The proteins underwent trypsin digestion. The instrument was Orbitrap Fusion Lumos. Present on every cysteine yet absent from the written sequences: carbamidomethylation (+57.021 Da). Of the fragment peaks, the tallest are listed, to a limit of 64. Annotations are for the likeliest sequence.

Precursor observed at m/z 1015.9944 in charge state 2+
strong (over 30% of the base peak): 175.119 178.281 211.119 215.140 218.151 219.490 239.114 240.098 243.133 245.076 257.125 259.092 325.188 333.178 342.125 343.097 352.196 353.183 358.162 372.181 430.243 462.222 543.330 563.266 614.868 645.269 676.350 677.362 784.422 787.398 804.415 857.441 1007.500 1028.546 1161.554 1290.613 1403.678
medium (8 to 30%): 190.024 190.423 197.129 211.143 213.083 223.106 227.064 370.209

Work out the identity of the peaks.
218.151	y2 +AK
333.178	y3 +D
462.222	y4 +E
563.266	y5 +T
676.350	y6 +I
804.415	y7 +Q
1161.554	y10 +DEL
1290.613	y11 +E
1403.678	y12 +L
257.125	b2 +QQ
370.209	b3 +I
787.398	y7-NH3
1028.546	y9-H2O
239.114	b2-H2O
240.098	b2-NH3
352.196	b3-H2O
353.183	b3-NH3
197.129	int(IT-H2O)
215.140	int(IT)
243.133	int(IE)
245.076	int(ED)
259.092	int(EE)
358.162	int(LED)

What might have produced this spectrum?
QQIEELEDELQITEDAK, 99%